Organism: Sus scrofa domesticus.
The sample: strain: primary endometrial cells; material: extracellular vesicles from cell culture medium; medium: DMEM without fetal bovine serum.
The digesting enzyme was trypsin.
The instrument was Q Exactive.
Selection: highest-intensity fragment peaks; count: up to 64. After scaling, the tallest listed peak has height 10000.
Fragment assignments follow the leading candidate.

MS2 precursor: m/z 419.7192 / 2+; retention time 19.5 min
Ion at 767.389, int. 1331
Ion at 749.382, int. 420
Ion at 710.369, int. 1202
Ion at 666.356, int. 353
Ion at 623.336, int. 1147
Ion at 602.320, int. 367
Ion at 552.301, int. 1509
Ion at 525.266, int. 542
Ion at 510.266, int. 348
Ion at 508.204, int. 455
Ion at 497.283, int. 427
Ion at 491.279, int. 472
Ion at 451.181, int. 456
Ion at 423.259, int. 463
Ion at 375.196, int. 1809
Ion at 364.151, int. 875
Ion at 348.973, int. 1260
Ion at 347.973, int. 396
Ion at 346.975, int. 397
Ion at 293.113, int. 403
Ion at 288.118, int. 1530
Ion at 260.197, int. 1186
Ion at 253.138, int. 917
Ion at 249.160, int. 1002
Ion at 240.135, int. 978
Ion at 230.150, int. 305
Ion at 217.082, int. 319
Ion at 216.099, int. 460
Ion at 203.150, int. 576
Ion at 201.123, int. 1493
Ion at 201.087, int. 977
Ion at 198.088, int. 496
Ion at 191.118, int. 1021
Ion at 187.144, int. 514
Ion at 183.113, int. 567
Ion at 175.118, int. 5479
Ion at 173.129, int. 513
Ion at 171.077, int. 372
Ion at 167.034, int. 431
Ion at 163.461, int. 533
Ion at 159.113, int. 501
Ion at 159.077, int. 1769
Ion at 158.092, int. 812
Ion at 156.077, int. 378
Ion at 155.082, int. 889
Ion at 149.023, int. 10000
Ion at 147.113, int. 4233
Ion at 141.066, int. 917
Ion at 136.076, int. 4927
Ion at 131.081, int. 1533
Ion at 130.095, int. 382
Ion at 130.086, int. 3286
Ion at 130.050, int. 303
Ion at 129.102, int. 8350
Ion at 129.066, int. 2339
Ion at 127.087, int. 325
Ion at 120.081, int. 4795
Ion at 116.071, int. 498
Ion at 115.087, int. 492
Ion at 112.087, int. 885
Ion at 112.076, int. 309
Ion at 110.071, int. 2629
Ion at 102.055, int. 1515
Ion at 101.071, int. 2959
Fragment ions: 147.113 = y1; 260.197 = y2; 423.259 = y3; 552.301 = y4; 623.336 = y5; 710.369 = y6; 767.389 = y7; 129.066 = b2; 216.099 = b3; 129.102 = y1-18; 130.086 = y1-17; 749.382 = y7-18; 375.196 = y7-18^2; 198.088 = b3-18; 101.071 = a2; 288.118 = internal SAE; 364.151 = internal AEY; 451.181 = internal SAEY; 102.055 = imm. E; 136.076 = imm. Y
Peptide: AGSAEYIK
Estimated confidence: 0.99
Runners-up: n/a
Calculated monoisotopic mass: 837.4232 Da; Bonds covered: 7 of 7; Neutral mass: 837.424 Da; Order not fixed by the main ion series: none